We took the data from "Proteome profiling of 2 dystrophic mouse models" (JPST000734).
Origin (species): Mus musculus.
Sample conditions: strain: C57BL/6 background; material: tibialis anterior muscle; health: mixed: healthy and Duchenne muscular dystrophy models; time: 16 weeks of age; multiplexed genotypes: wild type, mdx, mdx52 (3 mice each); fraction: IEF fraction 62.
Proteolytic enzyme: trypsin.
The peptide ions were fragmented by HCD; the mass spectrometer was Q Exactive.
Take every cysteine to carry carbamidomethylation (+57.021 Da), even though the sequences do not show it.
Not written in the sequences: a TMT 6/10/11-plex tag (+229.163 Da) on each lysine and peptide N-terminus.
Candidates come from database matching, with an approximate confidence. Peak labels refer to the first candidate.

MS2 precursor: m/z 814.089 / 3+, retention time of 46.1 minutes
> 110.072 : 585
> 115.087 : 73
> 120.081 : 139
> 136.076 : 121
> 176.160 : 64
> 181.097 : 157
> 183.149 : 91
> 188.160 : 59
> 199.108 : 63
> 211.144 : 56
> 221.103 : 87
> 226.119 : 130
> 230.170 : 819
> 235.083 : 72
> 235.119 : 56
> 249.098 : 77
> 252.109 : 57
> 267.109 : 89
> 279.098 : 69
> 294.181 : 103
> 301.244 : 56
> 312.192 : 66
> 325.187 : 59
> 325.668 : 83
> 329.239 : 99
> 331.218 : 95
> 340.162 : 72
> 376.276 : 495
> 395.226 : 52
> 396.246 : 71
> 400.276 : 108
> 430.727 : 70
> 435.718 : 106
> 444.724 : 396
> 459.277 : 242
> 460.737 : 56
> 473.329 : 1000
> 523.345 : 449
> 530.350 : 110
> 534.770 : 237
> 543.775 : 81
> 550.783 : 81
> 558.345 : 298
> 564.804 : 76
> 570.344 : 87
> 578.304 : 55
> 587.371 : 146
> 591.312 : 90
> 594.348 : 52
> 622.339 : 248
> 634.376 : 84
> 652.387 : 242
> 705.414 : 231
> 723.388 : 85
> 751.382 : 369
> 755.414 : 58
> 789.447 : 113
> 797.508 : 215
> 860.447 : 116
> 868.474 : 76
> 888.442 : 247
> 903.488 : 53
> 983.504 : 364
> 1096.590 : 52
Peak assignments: y1 +K = 376.276; y2 +F = 523.345; y3 +E = 652.387; y4 +H = 789.447; y4 2+ = 395.226; y5 +N = 903.488; y7 2+ +PQ = 564.804; b1 +T = 331.218; b2 +Q = 459.277; b3 +V = 558.345; b4 +F = 705.414; b5 +Y = 868.474; b6 +D = 983.504; b7 +I = 1096.590; y3-H2O = 634.376; a3 = 530.350; internal PQN = 340.162; Imm-H = 110.072; Imm-F = 120.081; Imm-Y = 136.076; intact tag = 230.170
Match: TQVFYDISEPQNHEFK - 0.99
Monoisotopic mass: 2439.2476 Da
Explained intensity: 46%
Bond coverage: 13 of 15
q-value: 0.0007
Protein match: Protein FAM151B (Fam151b, D3YUE4)
Location: 252-267
Precursor neutral mass: 2439.245 Da